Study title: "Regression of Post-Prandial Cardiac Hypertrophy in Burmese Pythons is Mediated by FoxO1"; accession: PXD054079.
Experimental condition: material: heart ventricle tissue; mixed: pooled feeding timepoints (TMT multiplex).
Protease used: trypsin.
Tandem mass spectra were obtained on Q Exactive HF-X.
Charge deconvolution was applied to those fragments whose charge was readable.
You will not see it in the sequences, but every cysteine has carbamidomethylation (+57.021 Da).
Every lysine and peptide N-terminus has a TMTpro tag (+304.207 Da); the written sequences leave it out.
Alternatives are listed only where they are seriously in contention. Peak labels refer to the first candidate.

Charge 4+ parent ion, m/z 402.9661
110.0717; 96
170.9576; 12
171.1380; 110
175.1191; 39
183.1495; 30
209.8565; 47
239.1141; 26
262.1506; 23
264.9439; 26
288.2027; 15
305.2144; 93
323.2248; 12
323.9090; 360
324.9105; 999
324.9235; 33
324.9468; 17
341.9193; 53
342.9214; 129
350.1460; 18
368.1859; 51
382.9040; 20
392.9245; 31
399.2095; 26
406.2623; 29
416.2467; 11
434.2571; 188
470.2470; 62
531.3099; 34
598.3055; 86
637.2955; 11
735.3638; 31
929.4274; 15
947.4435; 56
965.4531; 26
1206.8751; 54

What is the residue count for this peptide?
Residue count: 11.

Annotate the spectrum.
m/z 175.1191: y1
m/z 262.1506: y2
m/z 399.2095: y3
m/z 470.2470: y4
m/z 598.3055: y5
m/z 735.3638: y6
m/z 368.1859: y6 2+
m/z 965.4531: y8
m/z 434.2571: b1
m/z 531.3099: b2
m/z 947.4435: y8-H2O
m/z 406.2623: a1
m/z 110.0717: H immonium
m/z 305.2144: tag ion

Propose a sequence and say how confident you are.
  EPIETHQAHSR (0.99)

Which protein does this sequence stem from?
Hematopoietic progenitor cell antigen CD34 (CD34, A0A9F2NIE5), residues 253 to 263.

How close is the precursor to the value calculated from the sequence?
From the calculated m/z, 402.9658, an error of +0.8 ppm follows.

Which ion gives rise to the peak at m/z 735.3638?
The peak at m/z 735.3638 is the ion y6, which here means the last 6 residues (HQAHSR), charge 1+.

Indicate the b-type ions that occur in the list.
b1 and b2.